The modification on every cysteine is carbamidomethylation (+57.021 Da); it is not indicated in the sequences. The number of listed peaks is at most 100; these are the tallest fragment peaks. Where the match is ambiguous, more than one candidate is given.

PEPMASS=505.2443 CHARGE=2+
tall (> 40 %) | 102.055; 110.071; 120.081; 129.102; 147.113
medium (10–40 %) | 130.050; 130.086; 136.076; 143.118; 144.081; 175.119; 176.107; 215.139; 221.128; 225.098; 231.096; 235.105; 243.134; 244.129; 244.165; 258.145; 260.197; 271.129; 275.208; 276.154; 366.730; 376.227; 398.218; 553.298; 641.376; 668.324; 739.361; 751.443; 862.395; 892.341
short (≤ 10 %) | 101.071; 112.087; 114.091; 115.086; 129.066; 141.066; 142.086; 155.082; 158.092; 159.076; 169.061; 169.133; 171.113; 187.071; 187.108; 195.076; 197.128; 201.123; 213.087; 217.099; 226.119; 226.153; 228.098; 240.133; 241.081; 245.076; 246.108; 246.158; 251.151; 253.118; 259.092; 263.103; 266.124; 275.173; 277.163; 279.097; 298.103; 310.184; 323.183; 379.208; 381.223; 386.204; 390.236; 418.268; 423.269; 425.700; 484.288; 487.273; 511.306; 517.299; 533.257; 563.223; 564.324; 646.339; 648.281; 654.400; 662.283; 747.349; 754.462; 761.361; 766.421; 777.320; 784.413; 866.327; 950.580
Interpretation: [+27.9949]-LEADYDKK (confidence 90%)
Precursor mass error: -2.3 ppm
Matched intensity: 31%
Protein: Regulator of nonsense transcripts 1 (UPF1, Q92900)
Location: 312-319
Organism: Homo sapiens
Neutral mass: 1008.474 Da
Order not fixed by the main ion series: none
Ion assignments: 147.113 is y1, 275.208 is y2, 390.236 is y3, 553.298 is y4, 668.324 is y5, 739.361 is y6, 142.086 is b1, 271.129 is b2, 129.102 is y1-H2O, 130.086 is y1-NH3, 425.700 is y7-H2O++, 253.118 is b2-H2O, 114.091 is a1, 243.134 is a2, 102.055 is imm E, 136.076 is imm Y

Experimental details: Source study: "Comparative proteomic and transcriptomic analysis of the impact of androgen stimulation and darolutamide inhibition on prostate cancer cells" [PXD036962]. Sample: Homo sapiens. Recorded for this sample: strain: VCaP; material: prostate cancer cell line. enzyme=trypsin. Measured on Q Exactive Plus (HCD).